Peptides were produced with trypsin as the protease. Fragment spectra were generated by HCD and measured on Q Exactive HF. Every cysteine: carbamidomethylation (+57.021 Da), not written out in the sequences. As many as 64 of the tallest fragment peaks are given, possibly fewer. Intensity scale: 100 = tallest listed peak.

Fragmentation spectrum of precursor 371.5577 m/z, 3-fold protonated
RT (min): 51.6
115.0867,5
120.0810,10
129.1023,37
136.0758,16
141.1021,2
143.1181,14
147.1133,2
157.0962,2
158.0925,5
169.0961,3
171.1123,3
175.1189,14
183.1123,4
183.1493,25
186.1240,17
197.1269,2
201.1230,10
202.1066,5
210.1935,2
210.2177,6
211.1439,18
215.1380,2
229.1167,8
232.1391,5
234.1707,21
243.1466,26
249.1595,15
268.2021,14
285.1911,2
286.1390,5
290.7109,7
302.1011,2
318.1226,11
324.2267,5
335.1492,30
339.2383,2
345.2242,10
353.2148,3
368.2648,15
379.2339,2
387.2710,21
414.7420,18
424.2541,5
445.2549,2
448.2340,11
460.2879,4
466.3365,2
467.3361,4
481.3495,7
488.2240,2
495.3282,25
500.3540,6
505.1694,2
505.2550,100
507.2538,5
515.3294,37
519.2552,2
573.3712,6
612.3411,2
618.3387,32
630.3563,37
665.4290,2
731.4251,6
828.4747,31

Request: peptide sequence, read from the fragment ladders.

Neutral precursor mass: 1111.651 Da, from m/z 371.5577 at charge 3+.

y series, C-terminal residue first, counted from water plus a proton (19.018):
y1 175.1189: +156.1011 = R
y2 335.1492: +160.0303 = C(+57.02)
y3 448.2340: +113.0848 = L/I
y4 505.2550: +57.0210 = G
y5 618.3387: +113.0837 = L/I
y6 731.4251: +113.0864 = L/I
y7 828.4747: +97.0496 = P
Beyond the last y ion, up to the whole peptide (MH+): 284.18 = a gap, perhaps K + R

b ions read from the N-terminal end; the starting point is a proton (1.007):
b(n) 157.0962: +156.0889 = a gap, perhaps R, or G + V
b(n) 285.1911: +128.0949 = K
b(n) 495.3282: +210.1371 = a gap, perhaps L/I + P
b(n) 665.4290: +170.1008 = a gap, perhaps A + V, or G + L/I
From the final b ion to the full peptide (MH+, water subtracted): 429.22 = a gap, not read here

These singly charged ions give only part of the sequence: <156.0889>KPLLGLCR. Any L could be I.

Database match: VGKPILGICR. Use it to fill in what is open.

The gap of 156.0889 is VG, calculated 156.090.
Its calculated mass is 1111.654 Da, and the precursor gives 1111.651.

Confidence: secure
Marked peaks:
129.1023  a2
143.1181  int. LG-CO
157.0962  b2
158.0925  y1-NH3
171.1123  int. LG
175.1189  y1
183.1123  b4-NH3++
183.1493  int. PI-CO
186.1240  int. GK
211.1439  int. PI
285.1911  b3
318.1226  y2-NH3
324.2267  int. PIL
335.1492  y2
339.2383  int. KPI
414.7420  y7++
448.2340  y3
467.3361  a5
488.2240  y4-NH3
495.3282  b5
505.2550  y4
618.3387  y5
665.4290  b7
731.4251  y6
828.4747  y7